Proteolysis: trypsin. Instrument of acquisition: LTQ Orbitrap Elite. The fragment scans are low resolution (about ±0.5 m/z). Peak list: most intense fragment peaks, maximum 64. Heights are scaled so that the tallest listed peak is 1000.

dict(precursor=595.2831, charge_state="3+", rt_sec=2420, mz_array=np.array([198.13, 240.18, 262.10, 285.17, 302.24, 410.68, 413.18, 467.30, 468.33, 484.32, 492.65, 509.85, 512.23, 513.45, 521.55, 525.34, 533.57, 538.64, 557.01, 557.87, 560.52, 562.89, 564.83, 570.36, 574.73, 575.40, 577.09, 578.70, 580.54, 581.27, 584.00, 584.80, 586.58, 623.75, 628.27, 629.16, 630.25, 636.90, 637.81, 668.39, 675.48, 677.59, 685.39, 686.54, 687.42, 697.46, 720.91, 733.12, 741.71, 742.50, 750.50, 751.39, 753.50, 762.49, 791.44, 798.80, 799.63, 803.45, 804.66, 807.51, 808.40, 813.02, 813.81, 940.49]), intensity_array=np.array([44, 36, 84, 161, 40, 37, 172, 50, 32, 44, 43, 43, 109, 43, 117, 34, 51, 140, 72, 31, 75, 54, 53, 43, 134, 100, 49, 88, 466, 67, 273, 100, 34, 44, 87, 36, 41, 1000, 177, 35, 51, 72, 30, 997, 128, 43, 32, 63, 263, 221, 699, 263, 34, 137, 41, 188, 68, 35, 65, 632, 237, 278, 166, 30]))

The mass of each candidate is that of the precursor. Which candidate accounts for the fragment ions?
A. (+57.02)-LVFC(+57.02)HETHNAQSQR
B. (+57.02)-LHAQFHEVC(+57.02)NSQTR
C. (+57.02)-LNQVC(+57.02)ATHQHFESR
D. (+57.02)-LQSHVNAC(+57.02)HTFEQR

C - (+57.02)-LNQVC(+57.02)ATHQHFESR. For the b and y ions, the match counts are 4 for A, 3 for B, 16 for C and 5 for D.

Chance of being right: 85%
Fragment assignments: 262.10: y2 | 285.17: b2 | 413.18: b3 | 512.23: b4 | 521.55: y8++ | 623.75: b10++ | 636.90: y10++ | 675.48: y5 | 686.54: y11++ | 697.46: b11++ | 750.50: y12++ | 803.45: y6 | 807.51: y13++ | 940.49: y7